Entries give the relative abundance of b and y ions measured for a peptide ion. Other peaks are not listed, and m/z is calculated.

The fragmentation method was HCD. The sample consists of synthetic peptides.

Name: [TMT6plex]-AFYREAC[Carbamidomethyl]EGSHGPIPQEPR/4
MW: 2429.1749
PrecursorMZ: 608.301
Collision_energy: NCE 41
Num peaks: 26
175.119 15 y1
272.172 72 y2
301.207 5 b1
313.666 16 y5 2+
401.214 5 y3
448.276 6 b2
448.745 2 b5 2+
484.264 3 b6 2+
513.240 10 b11 3+
529.273 10 y4
532.247 14 b12 3+
564.279 6 b7 2+
564.598 3 b13 3+
602.293 2 b14 3+
611.339 4 b3
626.326 100 y5
628.800 15 b8 2+
657.311 38 b9 2+
700.827 82 b10 2+
732.338 2 y13 2+
739.410 7 y6
769.356 9 b11 2+
797.867 11 b12 2+
836.462 19 y7
893.484 17 y8
1400.647 2 b10

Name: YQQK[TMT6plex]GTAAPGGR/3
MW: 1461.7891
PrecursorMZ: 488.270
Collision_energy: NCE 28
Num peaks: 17
175.119 14 y1
193.611 7 y4 2+
229.130 2 y5 2+
232.140 1 y2
289.162 3 y3
292.129 28 b2
386.215 33 y4
389.226 5 b4 2+
420.188 3 b3
457.252 26 y5
522.312 47 y9 2+
528.289 33 y6
586.341 100 y10 2+
629.337 13 y7
650.370 7 y11 2+
686.358 34 y8
1077.589 1 b8

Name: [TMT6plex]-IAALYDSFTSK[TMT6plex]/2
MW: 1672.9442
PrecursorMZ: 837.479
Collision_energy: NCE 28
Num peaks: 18
343.254 100 b1
376.276 28 y1
414.291 63 b2
463.308 28 y2
485.328 69 b3
564.355 27 y3
598.413 78 b4
711.424 12 y4
761.476 29 b5
798.456 87 y5
876.503 72 b6
913.483 29 y6
963.535 7 b7
1076.546 30 y7
1189.630 15 y8
1260.667 11 y9
1298.683 3 b10
1331.704 21 y10